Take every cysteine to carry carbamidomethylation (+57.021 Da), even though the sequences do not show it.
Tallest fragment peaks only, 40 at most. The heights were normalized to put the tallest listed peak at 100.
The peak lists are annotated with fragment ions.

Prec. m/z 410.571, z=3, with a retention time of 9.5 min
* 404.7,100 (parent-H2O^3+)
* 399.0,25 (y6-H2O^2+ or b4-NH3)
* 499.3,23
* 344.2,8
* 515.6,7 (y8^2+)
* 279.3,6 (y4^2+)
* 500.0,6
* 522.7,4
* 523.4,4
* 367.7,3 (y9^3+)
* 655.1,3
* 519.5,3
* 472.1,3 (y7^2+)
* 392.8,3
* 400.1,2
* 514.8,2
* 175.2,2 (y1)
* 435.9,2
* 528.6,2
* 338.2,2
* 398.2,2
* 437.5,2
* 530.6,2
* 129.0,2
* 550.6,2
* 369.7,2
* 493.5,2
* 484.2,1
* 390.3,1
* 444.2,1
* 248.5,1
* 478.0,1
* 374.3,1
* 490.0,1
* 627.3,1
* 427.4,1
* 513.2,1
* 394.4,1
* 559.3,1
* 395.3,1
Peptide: EASKQEIIRR (0.99)
Modifications: none; Calculated monoisotopic mass: 1228.6888 Da; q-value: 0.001

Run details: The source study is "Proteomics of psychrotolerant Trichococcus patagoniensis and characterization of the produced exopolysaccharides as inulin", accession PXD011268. This one is from Trichococcus patagoniensis. The sample: strain: DSM 18806T; material: cells; treatment: growth at 30 °C; extract: French press lysate, in-gel tryptic digest; fraction: gel slice b. The proteins had been digested by trypsin. Fragmentation: CID; instrument: LTQ Orbitrap. The fragment scans are low resolution (about ±0.5 m/z).